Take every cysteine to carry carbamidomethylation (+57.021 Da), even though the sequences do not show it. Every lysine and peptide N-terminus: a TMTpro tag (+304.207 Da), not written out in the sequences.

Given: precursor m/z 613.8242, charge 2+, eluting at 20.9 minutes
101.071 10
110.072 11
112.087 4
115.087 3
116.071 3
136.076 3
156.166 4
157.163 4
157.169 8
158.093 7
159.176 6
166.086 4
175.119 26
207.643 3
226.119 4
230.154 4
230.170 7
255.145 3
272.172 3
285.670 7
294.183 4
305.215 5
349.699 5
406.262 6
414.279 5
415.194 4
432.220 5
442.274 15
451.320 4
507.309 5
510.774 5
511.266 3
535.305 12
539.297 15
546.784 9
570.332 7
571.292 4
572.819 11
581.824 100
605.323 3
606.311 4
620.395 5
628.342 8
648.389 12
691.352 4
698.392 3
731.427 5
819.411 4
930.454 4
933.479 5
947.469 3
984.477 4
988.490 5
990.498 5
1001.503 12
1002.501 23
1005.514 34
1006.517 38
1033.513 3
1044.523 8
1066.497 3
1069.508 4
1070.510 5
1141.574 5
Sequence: TELM[Oxidation]QER
Conf.: 90%
Other candidates: none
Modified residues: oxidation on M4
Matched intensity: 38%
Neutral mass: 1225.634 Da
Stretches of unproven order: Q5-E6
Ion assignments: p-CH4SO^2+ = 581.824 | y1 = 175.119 | b3 = 648.389 | b2 = 535.305 | imm(Q) = 101.071 | y5-CH4SO = 628.342 | y1-NH3 = 158.093 | b1 = 406.262 | b4-CH4SO = 731.427 | a3 = 620.395 | cleaved tag = 305.215 | y3 = 432.220 | a2 = 507.309 | imm(R-NH3) = 112.087 | y3-NH3 = 415.194

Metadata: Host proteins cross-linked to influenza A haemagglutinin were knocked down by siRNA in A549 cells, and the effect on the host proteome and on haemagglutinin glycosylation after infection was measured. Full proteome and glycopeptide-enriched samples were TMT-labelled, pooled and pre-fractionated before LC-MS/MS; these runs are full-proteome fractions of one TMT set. The sample was digested using trypsin. Precursors were fragmented using HCD.